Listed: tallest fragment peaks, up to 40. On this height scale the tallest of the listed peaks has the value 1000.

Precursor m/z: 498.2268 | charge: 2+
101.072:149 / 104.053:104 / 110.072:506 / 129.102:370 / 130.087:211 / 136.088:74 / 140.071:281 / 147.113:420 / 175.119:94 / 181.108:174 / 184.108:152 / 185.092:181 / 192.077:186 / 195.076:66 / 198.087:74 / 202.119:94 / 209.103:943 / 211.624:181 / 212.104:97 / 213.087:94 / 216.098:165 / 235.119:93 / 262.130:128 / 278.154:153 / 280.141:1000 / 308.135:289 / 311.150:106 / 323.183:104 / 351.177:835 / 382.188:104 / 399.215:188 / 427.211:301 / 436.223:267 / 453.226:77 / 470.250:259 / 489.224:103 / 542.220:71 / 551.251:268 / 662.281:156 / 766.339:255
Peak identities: 101.072 [a1] | 104.053 [imm(M)] | 129.102 [y1-H2O] | 130.087 [y1-NH3] | 147.113 [y1] | 202.119 [a2] | 212.104 [b2-H2O] | 213.087 [b2-NH3] | 278.154 [y2] | 436.223 [y4] | 489.224 [precursor-H2O^2] | 542.220 [b5-H2O] | 551.251 [y5] | 662.281 [y6-NH3] | 766.339 [y7]
Proposed peptide: QTSQDGTMK
Assignment confidence: firm
Competing matches: none found
Chemical formula: C38H66N12O17S | Theoretical neutral mass: 994.4390 Da | Error: +0.1 ppm | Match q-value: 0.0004 | Protein match: Probable dual-specificity RNA methyltransferase RlmN (rlmN, O34617) | Position in protein: 86-94 | Stretches of unproven order: Q1-T2, S3-Q4, G6-T7

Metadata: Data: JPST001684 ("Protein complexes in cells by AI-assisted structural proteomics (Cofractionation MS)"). This one is from Bacillus subtilis subsp. subtilis str. 168. Experimental condition: strain: 168. Proteins were proteolysed with trypsin. Instrument used: Q Exactive.